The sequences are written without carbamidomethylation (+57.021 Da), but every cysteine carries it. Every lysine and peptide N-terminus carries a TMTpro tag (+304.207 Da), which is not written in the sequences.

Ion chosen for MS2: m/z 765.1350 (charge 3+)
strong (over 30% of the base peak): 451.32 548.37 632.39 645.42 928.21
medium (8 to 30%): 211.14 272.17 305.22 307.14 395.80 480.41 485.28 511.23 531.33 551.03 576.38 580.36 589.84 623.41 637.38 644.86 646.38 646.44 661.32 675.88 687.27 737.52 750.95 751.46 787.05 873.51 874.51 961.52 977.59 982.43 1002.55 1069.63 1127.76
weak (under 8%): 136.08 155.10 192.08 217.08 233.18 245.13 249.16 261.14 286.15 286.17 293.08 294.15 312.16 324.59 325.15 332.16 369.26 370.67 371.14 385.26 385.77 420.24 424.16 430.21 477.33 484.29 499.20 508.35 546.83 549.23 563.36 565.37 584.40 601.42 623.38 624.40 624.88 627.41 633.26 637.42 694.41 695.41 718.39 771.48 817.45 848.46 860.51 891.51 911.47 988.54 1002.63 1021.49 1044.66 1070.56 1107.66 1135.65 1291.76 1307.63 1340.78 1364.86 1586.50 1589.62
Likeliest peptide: KPPCSLPLFPPK (confidence 99%)
Modified residues: only the fixed ones; Mass error: -0.8 ppm; Share of listed intensity explained: 29%; Bond coverage: 7 of 11; From protein: CapZ-interacting protein (RCSD1, Q6JBY9); Position in protein: 46-57; Protein's organism: Homo sapiens; Residues whose order the peaks leave open: P2-S5, P7-L8
Annotated peaks: 305.22 (tag ion) | 369.26 (b1++) | 451.32 (y1) | 548.37 (y2) | 589.84 (b5++) | 627.41 (y3-H2O) | 637.38 (b6-H2O++) | 645.42 (y3) | 646.38 (b6++) | 737.52 (b1) | 751.46 (b8++) | 873.51 (b10++) | 1002.63 (y6) | 1291.76 (b6)

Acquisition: Source species: Homo sapiens. Sample conditions: run type: fraction series; material: spinal cord tissue; extract: high-pH reversed-phase peptide fraction; fraction: 55. The digestion used trypsin. Fragment spectra were generated by HCD and measured on Orbitrap Astral.